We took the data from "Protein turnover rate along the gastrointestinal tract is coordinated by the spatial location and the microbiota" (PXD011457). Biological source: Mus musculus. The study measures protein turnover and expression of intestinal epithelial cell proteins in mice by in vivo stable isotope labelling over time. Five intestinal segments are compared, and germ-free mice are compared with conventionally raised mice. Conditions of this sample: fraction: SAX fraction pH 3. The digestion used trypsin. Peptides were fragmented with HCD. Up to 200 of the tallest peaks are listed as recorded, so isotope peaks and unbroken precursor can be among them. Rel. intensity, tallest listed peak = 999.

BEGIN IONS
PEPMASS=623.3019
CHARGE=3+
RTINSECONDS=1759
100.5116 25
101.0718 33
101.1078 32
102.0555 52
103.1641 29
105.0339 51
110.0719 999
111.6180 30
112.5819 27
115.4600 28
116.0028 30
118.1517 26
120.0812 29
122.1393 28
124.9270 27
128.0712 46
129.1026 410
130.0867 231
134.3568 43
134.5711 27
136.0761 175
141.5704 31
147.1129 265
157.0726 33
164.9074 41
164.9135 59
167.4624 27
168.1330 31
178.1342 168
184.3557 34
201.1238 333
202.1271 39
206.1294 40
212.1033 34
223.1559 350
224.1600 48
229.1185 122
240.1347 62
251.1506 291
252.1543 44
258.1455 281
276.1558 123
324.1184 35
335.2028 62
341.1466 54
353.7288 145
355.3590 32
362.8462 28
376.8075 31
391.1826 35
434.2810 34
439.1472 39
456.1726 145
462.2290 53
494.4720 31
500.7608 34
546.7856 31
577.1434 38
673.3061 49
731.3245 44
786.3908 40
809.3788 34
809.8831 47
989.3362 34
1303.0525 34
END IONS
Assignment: HLYSRHELTPNEDEK
Est. probability: 0.90
Error: -1.2 ppm
Share of listed intensity explained: 63%
Protein match: Sodium/hydrogen exchanger 3 (Slc9a3, G3X939)
Protein positions: 629-643
Measured neutral mass: 1866.884 Da
Order taken from the database: H1-L2, Y3-E7, L8-T9, P10-E12
Explained peaks:
101.11  K immonium
102.06  E immonium
110.07  H immonium
129.10  y1-18
130.09  y1-17
136.08  Y immonium
147.11  y1
212.10  internal PN
223.16  a2
224.16  a2 iso1
251.15  b2
252.15  b2 iso1
258.15  y2-18
276.16  y2
341.15  internal PNE
391.18  y3
456.17  internal PNED
462.23  b7^2
731.32  y6
809.38  y13^2
809.88  y13^2 iso1